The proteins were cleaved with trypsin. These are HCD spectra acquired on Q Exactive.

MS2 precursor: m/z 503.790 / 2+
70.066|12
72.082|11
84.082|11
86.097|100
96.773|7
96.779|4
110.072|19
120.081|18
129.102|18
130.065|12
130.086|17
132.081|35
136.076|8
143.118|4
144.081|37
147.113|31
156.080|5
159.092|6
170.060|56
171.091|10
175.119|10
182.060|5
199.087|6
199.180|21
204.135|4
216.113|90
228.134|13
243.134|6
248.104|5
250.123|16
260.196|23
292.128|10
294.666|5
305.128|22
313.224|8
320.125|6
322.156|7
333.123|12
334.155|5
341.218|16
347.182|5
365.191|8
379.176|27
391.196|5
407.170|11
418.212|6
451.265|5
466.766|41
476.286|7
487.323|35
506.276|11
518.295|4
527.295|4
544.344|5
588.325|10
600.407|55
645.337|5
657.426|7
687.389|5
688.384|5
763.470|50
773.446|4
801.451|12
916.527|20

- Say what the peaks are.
  - 147.113: y1 +K
- 260.196: y2 +L
- 487.323: y5 +GGI
- 600.407: y6 +I
- 763.470: y7 +Y
- 407.170: b2 +[+57.0215]-WY
- 129.102: y1-H2O
- 130.086: y1-NH3
- 216.113: a1
- 379.176: a2
- 228.134: IGG internal
- 341.218: IGGI internal
- 391.196: YIGG internal
- 84.082: imm K-NH3
- 86.097: imm L/I
- 136.076: imm Y
- 159.092: imm W

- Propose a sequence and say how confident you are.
  [+57.0215]-WYIGGILK [90%]

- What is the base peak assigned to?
  m/z 86.097 is assigned as imm L/I, that is, the immonium ion of leucine or isoleucine.

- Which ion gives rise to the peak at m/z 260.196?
  The m/z 260.196 peak is y2, meaning the last 2 residues (LK), charge 1+.

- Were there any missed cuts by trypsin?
  No site was missed.

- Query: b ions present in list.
  b2.